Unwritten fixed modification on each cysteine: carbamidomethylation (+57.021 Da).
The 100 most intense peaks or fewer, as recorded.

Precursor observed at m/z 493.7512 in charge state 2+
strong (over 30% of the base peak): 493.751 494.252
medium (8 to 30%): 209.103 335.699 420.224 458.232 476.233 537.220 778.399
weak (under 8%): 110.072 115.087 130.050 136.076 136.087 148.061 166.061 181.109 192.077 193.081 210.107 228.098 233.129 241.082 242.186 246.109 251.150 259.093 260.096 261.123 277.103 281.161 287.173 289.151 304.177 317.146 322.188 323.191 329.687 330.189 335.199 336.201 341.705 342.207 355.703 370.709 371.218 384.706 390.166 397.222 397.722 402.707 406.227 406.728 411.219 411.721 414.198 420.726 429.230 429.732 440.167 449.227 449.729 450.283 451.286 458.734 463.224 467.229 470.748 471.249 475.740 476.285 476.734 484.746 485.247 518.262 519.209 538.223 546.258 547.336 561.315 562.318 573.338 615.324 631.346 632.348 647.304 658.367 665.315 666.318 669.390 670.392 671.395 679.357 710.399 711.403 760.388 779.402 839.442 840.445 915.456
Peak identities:
m/z 148.061: y1+ +E
m/z 277.103: y2+ +E
m/z 440.167: y3+ +Y
m/z 537.220: y4+ +P
m/z 665.315: y5+ +K
m/z 778.399: y6+ +L
m/z 915.456: y7+ +H
m/z 458.232: y7++
m/z 209.103: b2+ +AH
m/z 322.188: b3+ +L
m/z 450.283: b4+ +K
m/z 547.336: b5+ +P
m/z 710.399: b6+ +Y
m/z 355.703: b6++
m/z 839.442: b7+ +E
m/z 420.224: b7++
m/z 130.050: y1-H2O+
m/z 259.093: y2-H2O+
m/z 519.209: y4-H2O+
m/z 647.304: y5-H2O+
m/z 760.388: y6-H2O+
m/z 449.227: y7-H2O++
m/z 304.177: b3-H2O+
m/z 411.219: b7-H2O++
m/z 181.109: a2+
m/z 484.746: parent-H2O++
m/z 493.751: parent++
m/z 233.129: int PY-CO
m/z 242.186: int LK
m/z 251.150: int HL
m/z 261.123: int PY
m/z 390.166: int PYE
m/z 518.262: int KPYE
m/z 110.072: H immonium
m/z 136.076: Y immonium
m/z 210.107: b2+ isotope
m/z 260.096: y2-H2O+ isotope
m/z 323.191: b3+ isotope
m/z 411.721: b7-H2O++ isotope
m/z 420.726: b7++ isotope
m/z 449.729: y7-H2O++ isotope
m/z 451.286: b4+ isotope
m/z 458.734: y7++ isotope
m/z 485.247: parent-H2O++ isotope
m/z 494.252: parent++ isotope
m/z 538.223: y4+ isotope
m/z 666.318: y5+ isotope
m/z 711.403: b6+ isotope
m/z 779.402: y6+ isotope
m/z 840.445: b7+ isotope
Leading candidate: AHLKPYEE
Assignment confidence: near certain, 99%
Chemical formula: C45H67N11O14
Error: +1.0 ppm
Backbone bonds with an ion: 7 of 7
Precursor neutral mass: 985.488 Da

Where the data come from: Recorded for this sample: run type: standard. How were the ions fragmented? By HCD. No biological sample was used; the peptides were synthesised.